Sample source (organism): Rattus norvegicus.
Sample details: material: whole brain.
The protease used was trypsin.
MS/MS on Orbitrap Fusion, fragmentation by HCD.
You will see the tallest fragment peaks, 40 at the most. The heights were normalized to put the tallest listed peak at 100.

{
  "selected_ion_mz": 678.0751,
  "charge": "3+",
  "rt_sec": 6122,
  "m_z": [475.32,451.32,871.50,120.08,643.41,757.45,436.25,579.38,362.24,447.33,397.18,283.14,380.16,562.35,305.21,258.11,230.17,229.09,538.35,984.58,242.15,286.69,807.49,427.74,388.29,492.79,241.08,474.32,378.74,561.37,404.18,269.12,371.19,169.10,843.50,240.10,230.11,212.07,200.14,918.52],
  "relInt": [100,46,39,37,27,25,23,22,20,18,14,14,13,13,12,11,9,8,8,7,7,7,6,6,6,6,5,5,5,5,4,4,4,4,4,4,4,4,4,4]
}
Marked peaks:
ion	m/z
y1	451.32
y2	579.38
y4	807.49
b1	362.24
b2	475.32
b4	643.41
b5	757.45
b6	871.50
b7	984.58
y2-H2O	561.37
y2-NH3	562.35
y5-NH3	918.52
a2	447.33
a6	843.50
int. PA	169.10
int. NN	229.09
int. QE-CO	230.11
int. QE-H2O	240.10
int. IQ	242.15
int. QE	258.11
int. PAN	283.14
int. IQE	371.19
int. PANN	397.18
intact tag	305.21
Matches:
1. [TMTpro]-GIPANNIIQEVQK[TMTpro]	very strong
Mods: a TMTpro tag on the N-terminus and a TMTpro tag on K13; Formula: C78[13C]14H156N20[15N]4O26; Error: +3.0 ppm; Share of listed intensity explained: 74%; Bond coverage: 9 of 12; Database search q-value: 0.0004; Taxon: Rattus norvegicus; Measured neutral mass: 2031.203 Da; Residues whose order the peaks leave open: P3-A4, I8-Q9, E10-V11